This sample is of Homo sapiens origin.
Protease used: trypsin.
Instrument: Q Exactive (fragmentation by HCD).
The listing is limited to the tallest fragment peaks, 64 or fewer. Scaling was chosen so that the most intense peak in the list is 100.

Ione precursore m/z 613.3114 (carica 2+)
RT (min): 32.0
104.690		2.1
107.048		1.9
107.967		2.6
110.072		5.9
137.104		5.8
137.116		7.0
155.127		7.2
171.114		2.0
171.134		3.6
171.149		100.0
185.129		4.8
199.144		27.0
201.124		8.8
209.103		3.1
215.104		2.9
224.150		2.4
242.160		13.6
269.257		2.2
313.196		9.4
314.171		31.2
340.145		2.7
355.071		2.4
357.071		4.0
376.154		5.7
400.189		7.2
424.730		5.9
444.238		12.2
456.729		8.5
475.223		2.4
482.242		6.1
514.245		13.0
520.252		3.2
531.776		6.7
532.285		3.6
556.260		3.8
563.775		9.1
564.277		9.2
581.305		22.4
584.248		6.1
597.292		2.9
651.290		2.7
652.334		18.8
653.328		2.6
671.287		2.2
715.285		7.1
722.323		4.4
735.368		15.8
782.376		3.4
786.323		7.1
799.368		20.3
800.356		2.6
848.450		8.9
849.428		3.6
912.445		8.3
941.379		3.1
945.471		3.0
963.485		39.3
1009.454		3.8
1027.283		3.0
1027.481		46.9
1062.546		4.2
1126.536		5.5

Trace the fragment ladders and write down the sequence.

From precursor m/z 613.3114 and charge 2+, the neutral mass comes to 1224.608 Da.

Series: y; read from: C-terminus; start: water plus a proton (19.018):
y1 155.127: +136.109 = K(+8.01)
y2 242.160: +87.033 = S
y3 313.196: +71.036 = A
y4 444.238: +131.042 = M
y6 652.334: +208.096 = a gap that may be A + H (this step gives no order)
y7 799.368: +147.034 = M(+15.99)
y8 912.445: +113.077 = L/I
y9 1027.481: +115.036 = D
y10 1126.536: +99.055 = V
Remainder from the last y ion to MH+: 99.08 = V

b ladder, starting at 1.007 for a proton, read from the N-terminus:
b2 199.144: +198.137 = perhaps V + V
b3 314.171: +115.027 = D

Together the steps give VVDLM(+15.99)[gap 208.096]MASK(+8.01), with each open stretch written as its mass. L is written for L/I.

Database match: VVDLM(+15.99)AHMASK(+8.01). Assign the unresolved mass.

Gap 208.096 -> AH (208.096)
Peptide mass: 1224.609 Da (calculated).

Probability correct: 99%
Fragment matches: immonium H 110.07, y1-H2O 137.12, y1 155.13, a2 171.15, b2 199.14, int AH 209.10, int VD 215.10, y2-H2O 224.15, y2 242.16, y3 313.20, b3 314.17, int AHM 340.15, int DLM(+15.99) 376.15, y7(2+) 400.19, y8-CH4SO(2+) 424.73, y4 444.24, y8(2+) 456.73, int VDLM(+15.99) 475.22, y9-CH4SO(2+) 482.24, y9(2+) 514.25, y10-CH4SO(2+) 531.78, y10(2+) 563.78, y5-NH3 564.28, y6 652.33, y7-CH4SO 735.37, y7 799.37, y8-CH4SO 848.45, b8-CH4SO 849.43, y8 912.45, y9-CH4SO 963.49, y9 1027.48, y10-CH4SO 1062.55, y10 1126.54